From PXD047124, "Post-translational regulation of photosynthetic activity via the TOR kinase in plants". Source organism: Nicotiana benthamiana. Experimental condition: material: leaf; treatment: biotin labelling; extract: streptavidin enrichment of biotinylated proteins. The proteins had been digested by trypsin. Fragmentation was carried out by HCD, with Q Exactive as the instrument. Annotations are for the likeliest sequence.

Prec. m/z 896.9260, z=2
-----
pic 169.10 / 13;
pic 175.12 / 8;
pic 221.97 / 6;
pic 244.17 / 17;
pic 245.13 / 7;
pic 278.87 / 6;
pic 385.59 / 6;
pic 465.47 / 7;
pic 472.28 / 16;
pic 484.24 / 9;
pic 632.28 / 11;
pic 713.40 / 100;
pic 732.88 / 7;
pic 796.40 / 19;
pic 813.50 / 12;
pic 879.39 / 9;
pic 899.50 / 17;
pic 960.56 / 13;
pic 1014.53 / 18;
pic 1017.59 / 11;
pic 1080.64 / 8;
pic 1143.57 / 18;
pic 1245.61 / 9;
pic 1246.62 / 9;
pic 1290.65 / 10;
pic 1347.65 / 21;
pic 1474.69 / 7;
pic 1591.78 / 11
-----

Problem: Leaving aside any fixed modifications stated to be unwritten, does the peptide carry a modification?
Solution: None to report.

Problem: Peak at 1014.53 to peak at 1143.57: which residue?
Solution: The gap is 129.04, which matches glutamate (E), residue mass 129.04.

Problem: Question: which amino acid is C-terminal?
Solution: It is arginine (R).

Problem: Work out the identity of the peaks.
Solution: [(175.12, "y1"), (245.13, "y2-NH3"), (472.28, "y4"), (632.28, "b6-H2O"), (713.40, "y7"), (796.40, "y15++"), (899.50, "y9"), (1014.53, "y10"), (1143.57, "y11"), (1347.65, "y13"), (1591.78, "y15")]

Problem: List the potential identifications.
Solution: NSPFGFEDSVPGSPLSR, probability 99%

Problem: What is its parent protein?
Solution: Epidermal growth factor receptor substrate 15-like 1 (LOC104247590, A0A1U7YCY5, Nicotiana sylvestris), residues 881 to 897 (not unique: other genes encoding it, 1).

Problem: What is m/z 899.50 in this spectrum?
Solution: The peak at m/z 899.50 is y9: the last 9 residues (SVPGSPLSR), charge 1+.

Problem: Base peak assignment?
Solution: m/z 713.40, ion y7, the last 7 residues (PGSPLSR), charge 1+.